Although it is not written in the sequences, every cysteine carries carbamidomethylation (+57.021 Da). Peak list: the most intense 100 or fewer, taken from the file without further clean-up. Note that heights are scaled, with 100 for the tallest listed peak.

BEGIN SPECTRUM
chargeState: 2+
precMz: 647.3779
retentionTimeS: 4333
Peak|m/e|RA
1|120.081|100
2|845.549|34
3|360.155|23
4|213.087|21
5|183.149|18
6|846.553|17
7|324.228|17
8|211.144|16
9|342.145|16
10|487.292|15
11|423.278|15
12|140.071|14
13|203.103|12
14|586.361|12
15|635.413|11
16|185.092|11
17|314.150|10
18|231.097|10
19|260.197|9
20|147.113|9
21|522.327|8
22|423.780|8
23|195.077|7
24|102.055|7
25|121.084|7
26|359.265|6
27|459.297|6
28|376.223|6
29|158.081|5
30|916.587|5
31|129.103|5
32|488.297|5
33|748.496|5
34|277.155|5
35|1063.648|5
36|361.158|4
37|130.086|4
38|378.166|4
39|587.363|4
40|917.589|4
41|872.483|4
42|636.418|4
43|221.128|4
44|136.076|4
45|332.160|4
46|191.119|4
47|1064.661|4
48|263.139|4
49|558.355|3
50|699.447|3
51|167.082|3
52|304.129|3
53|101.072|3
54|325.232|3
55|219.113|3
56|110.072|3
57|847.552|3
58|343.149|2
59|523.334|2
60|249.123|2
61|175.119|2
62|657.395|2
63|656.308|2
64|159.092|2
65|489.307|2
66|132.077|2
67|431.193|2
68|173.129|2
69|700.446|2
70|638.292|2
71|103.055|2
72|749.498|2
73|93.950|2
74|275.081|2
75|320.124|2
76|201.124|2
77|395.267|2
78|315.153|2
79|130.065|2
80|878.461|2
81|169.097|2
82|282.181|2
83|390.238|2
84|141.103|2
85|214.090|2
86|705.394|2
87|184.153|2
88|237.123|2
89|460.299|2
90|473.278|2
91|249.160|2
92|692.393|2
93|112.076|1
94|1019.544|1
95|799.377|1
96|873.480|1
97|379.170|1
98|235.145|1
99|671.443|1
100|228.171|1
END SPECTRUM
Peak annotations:
147.113	y1
260.197	y2
359.265	y3
522.327	y4
635.413	y5
748.496	y6
845.549	y7
423.278	y7^2
916.587	y8
1063.648	y9
231.097	b2
378.166	b3
129.103	y1-H2O
130.086	y1-NH3
213.087	b2-H2O
360.155	b3-H2O
431.193	b4-H2O
102.055	a1
203.103	a2
141.103	int. AP-CO
169.097	int. AP
183.149	int. PI-CO
191.119	int. FA-CO
211.144	int. PI
219.113	int. FA
221.128	int. TF-CO
235.145	int. YV-CO
249.123	int. TF
249.160	int. LY-CO
263.139	int. YV
277.155	int. LY
282.181	int. API
324.228	int. PIL
376.223	int. LYV
390.238	int. ILY
395.267	int. APIL
487.292	int. PILY
489.307	int. ILYV
586.361	int. PILYV
699.447	int. PILYVL
120.081	F immonium
136.076	Y immonium
121.084	F immonium isotope
184.153	int. PI-CO isotope
214.090	b2-H2O isotope
325.232	int. PIL isotope
361.158	b3-H2O isotope
379.170	b3 isotope
423.780	y7^2 isotope
488.297	int. PILY isotope
523.334	y4 isotope
587.363	int. PILYV isotope
636.418	y5 isotope
700.446	int. PILYVL isotope
749.498	y6 isotope
846.553	y7 isotope
847.552	y7 2nd isotope
917.589	y8 isotope
1064.661	y9 isotope
Candidate: ETFAPILYVLK 0.99
Modifications: none
Formula: C64H100N12O16
Calculated mass: 1292.7380 Da
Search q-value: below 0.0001
Residues whose order the peaks leave open: E1-T2

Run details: Apparently 1 µg total protein injected on a Q Exactive with a 12 cm column at room temperature; acetic acid may have been used in extraction. Digestion protease: trypsin. Frag. method: HCD.